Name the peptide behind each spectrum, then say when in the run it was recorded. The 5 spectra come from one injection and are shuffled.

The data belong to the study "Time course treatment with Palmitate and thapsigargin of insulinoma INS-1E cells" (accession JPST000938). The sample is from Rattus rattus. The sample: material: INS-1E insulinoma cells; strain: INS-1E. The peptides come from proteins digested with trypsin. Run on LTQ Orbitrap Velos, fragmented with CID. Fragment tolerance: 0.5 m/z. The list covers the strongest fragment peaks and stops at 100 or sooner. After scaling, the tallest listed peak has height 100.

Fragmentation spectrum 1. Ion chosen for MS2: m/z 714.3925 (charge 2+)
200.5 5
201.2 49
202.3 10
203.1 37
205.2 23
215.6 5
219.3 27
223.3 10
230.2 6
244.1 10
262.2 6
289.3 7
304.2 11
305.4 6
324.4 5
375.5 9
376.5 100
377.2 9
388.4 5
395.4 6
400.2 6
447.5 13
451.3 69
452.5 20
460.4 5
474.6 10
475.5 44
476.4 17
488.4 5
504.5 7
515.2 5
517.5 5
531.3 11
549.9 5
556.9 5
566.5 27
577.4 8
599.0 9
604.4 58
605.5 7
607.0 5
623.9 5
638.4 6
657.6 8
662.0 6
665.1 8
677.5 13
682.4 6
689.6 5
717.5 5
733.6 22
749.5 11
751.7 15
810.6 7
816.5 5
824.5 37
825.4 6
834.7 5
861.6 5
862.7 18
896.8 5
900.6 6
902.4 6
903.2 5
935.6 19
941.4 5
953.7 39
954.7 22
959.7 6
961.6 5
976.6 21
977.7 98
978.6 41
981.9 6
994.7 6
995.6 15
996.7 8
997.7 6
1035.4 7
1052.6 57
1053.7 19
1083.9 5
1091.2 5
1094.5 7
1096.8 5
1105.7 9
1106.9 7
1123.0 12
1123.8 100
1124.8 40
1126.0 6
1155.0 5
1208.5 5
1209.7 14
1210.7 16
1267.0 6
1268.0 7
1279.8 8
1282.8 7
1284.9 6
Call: [iTRAQ8plex]-AVEEEDK[iTRAQ8plex]
Confidence: 99%
Fragment annotation: y1 at 451.3, y2 at 566.5, y4 at 824.5, y5 at 953.7, y6 at 1052.6, b1 at 376.5, b2 at 475.5, b3 at 604.4, b4 at 733.6, b5 at 862.7, b6 at 977.7, y3-H2O at 677.5, y5-H2O at 935.6, b6-H2O at 959.7, a2 at 447.5, y1 13C at 452.5, b2 13C at 476.4, b3 13C at 605.5, y4 13C at 825.4, y5 13C at 954.7, b6 13C at 978.6, y6 13C at 1053.7
RT (min): 13.9

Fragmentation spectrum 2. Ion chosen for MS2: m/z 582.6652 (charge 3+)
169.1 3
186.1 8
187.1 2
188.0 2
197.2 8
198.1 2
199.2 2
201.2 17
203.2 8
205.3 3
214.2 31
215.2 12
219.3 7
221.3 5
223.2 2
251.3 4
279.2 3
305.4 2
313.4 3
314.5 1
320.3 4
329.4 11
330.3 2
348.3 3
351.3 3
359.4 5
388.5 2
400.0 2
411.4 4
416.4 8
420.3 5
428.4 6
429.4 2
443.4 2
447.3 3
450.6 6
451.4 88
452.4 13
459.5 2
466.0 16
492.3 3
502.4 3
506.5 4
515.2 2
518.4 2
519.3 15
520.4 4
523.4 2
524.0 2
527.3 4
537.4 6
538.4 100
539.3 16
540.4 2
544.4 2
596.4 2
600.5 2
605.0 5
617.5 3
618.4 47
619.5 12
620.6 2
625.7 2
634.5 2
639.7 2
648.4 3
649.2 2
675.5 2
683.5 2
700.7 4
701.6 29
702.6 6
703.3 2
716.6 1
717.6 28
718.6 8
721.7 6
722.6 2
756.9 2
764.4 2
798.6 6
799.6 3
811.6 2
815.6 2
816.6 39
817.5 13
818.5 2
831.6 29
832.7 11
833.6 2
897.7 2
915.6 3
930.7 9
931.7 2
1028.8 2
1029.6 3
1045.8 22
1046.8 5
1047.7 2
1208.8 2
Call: [iTRAQ8plex]-DVVVNVDYSK[iTRAQ8plex]
Confidence: 99%
Fragment annotation: y1 at 451.4, y2 at 538.4, y3 at 701.6, y3 2+ at 351.3, y4 at 816.6, y5 at 915.6, y6 at 1029.6, b1 at 420.3, b2 at 519.3, b3 at 618.4, b4 at 717.6, b5 at 831.6, b5 2+ at 416.4, b6 at 930.7, b6 2+ at 466.0, b7 at 1045.8, b8 at 1208.8, b8 2+ at 605.0, b9 2+ at 648.4, y3-H2O at 683.5, y4-H2O at 798.6, y1 13C at 452.4, y2 13C at 539.3, b3 13C at 619.5, y3 13C at 702.6, b4 13C at 718.6, y4 13C at 817.5, b5 13C at 832.7, b6 13C at 931.7, b7 13C at 1046.8
RT (min): 41.2

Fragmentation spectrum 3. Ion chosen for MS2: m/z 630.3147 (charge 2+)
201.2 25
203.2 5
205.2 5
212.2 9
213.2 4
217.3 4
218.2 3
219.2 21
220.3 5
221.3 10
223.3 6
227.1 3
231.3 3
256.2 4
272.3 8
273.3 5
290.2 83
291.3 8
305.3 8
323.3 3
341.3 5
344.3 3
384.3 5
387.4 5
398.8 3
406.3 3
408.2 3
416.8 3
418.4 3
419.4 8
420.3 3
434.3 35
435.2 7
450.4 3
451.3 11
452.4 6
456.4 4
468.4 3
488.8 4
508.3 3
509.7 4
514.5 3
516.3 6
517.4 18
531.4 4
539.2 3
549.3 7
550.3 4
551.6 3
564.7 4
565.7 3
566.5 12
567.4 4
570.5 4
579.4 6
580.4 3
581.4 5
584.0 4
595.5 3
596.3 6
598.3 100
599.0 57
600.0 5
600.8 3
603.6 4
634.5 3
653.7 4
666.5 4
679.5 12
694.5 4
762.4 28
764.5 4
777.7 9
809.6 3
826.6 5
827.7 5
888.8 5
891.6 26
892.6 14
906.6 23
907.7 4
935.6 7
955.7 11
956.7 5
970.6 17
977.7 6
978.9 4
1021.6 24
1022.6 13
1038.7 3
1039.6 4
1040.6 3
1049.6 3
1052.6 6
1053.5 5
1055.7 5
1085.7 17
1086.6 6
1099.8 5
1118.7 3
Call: [iTRAQ8plex]-EM[Oxidation]LFEDR
Confidence: 99%
Fragment annotation: y2 at 290.2, y3 at 419.4, y4 at 566.5, y5 at 679.5, y6 at 826.6, b1 at 434.3, b2 at 581.4, b3 at 694.5, b5 at 970.6, b6 at 1085.7, y4-NH3 at 549.3, a1 at 406.3, a3 at 666.5, y3 13C at 420.3, b1 13C at 435.2, y4 13C at 567.4, b6 13C at 1086.6
RT (min): 40.2

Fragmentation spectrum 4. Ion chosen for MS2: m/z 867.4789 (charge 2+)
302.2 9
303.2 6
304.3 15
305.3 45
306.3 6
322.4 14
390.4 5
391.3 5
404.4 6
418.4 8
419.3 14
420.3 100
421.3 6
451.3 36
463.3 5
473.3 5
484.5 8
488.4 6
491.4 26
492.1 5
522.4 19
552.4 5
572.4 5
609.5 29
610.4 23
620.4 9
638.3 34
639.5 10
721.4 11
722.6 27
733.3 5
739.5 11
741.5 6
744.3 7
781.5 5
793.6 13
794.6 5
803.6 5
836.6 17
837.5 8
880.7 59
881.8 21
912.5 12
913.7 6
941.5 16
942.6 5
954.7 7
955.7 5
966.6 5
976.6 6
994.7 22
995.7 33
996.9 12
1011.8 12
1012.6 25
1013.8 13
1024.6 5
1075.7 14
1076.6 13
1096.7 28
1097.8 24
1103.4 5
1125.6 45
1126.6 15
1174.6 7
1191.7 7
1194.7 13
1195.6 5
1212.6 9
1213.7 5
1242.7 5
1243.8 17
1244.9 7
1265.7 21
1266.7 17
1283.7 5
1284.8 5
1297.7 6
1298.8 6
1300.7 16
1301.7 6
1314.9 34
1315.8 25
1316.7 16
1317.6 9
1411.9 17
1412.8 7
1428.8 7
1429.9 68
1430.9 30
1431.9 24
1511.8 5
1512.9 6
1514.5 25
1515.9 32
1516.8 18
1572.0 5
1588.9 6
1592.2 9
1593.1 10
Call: [iTRAQ8plex]-DAFTDSALSAK[iTRAQ8plex]
Confidence: 99%
Fragment annotation: y1 at 451.3, y2 at 522.4, y3 at 609.5, y4 at 722.6, y5 at 793.6, y6 at 880.7, y7 at 995.7, y8 at 1096.7, y9 at 1243.8, y10 at 1314.9, b1 at 420.3, b2 at 491.4, b3 at 638.3, b4 at 739.5, b6 at 941.5, b7 at 1012.6, b8 at 1125.6, b9 at 1212.6, b10 at 1283.7, y10-NH3 at 1297.7, b2-H2O at 473.3, b3-H2O at 620.4, b4-H2O at 721.4, b5-H2O at 836.6, b7-H2O at 994.7, b9-H2O at 1194.7, b10-H2O at 1265.7, a2 at 463.3, b1 13C at 421.3, b3 13C at 639.5, y5 13C at 794.6, b5-H2O 13C at 837.5, y6 13C at 881.8, b6 13C at 942.6, y7 13C at 996.9, b7 13C at 1013.8, y8 13C at 1097.8, b8 13C at 1126.6, b9-H2O 13C at 1195.6, b9 13C at 1213.7, y9 13C at 1244.9, b10-H2O 13C at 1266.7, b10 13C at 1284.8, y10 13C at 1315.8
RT (min): 42.0

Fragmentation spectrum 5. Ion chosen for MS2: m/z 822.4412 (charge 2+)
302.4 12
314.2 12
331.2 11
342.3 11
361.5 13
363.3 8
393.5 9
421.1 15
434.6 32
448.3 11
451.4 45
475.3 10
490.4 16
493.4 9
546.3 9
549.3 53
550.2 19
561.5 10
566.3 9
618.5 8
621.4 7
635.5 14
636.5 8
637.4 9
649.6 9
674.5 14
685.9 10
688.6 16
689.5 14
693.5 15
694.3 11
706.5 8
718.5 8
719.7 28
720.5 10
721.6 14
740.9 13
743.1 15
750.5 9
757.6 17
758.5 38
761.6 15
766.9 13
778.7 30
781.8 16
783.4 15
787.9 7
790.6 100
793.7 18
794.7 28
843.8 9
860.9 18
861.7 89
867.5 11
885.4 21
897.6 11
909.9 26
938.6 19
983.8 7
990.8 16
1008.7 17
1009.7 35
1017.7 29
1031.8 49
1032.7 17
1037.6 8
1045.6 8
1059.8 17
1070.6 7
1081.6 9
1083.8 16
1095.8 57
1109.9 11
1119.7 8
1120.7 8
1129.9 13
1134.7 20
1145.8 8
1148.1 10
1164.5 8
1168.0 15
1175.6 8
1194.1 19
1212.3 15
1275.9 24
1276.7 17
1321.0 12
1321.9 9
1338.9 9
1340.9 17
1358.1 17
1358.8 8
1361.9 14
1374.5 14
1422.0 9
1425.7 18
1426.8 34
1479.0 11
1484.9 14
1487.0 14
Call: [iTRAQ8plex]-EDSM[Oxidation]PEALK[iTRAQ8plex]
Confidence: 95%
Fragment annotation: y1 at 451.4, y3 at 635.5, y5 at 861.7, y6 at 1008.7, y7 at 1095.8, b1 at 434.6, b2 at 549.3, b4 at 783.4, b6 at 1009.7, b8-H2O at 1175.6, b2 13C at 550.2
RT (min): 23.0